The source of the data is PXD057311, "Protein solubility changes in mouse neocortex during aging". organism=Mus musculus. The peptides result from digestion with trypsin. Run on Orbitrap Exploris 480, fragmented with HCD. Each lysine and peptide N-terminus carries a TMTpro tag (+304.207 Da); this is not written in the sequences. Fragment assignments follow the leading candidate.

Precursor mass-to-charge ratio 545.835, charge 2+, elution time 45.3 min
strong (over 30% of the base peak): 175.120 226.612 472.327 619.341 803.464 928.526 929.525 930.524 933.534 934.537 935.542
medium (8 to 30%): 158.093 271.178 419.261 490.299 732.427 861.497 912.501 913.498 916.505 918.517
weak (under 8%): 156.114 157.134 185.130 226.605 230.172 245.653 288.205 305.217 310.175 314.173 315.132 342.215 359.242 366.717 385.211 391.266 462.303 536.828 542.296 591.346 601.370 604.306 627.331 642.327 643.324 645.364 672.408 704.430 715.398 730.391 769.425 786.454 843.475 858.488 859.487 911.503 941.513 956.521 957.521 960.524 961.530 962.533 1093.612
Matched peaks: 175.120 y1; 288.205 y2; 359.242 y3; 472.327 y4; 601.370 y5; 672.408 y6; 419.261 b1; 490.299 b2; 619.341 b3; 732.427 b4; 803.464 b5; 158.093 y1-NH3; 271.178 y2-NH3; 342.215 y3-NH3; 715.398 b4-NH3; 391.266 a1; 462.303 a2; 591.346 a3; 704.430 a4; 536.828 precursor-H2O 2+; 314.173 internal AEI; 385.211 internal AEIA; 305.217 cleaved tag
Best match: NAEIALR (99%)
Mods: only the fixed ones; Elemental formula: C41[13C]7H84N12[15N]2O14; Calculated monoisotopic mass: 1089.6467 Da; Share of listed intensity explained: 36%; Backbone bonds with an ion: 6 of 6; Measured neutral mass: 1089.655 Da